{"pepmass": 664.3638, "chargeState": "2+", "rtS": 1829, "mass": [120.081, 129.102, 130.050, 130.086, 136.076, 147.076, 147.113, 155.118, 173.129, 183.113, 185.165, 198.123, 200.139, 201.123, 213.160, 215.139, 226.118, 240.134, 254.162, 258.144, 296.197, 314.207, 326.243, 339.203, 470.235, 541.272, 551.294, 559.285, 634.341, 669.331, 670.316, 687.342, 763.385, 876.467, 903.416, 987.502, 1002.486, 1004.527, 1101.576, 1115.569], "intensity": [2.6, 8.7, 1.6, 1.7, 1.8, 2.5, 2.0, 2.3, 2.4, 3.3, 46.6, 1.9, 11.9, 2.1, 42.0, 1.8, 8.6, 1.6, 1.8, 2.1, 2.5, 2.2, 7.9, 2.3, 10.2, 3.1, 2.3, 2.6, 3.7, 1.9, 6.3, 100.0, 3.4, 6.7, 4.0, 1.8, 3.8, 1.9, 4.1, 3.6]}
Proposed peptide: LVIVTDPRTDAQ
Match confidence: 70%
Measured neutral mass: 1326.713 Da
Fragment annotation: 130.050 = y1-17; 147.076 = y1; 173.129 = int(VT-28); 183.113 = int(VT-18); 185.165 = a2; 201.123 = int(VT); 213.160 = b2; 254.162 = int(PR); 296.197 = int(IVT-18); 314.207 = int(IVT); 326.243 = b3; 470.235 = int(TDPR); 541.272 = int(PRTDA); 669.331 = y6-18; 670.316 = y6-17; 687.342 = y6; 903.416 = y8; 1002.486 = y9; 1115.569 = y10

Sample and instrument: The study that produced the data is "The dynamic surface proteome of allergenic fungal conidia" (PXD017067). Recorded for this sample: organism: Alternaria alternata; material: resting conidia. Proteolytic enzyme: trypsin. The mass spectrometer used for acquisition was Q Exactive.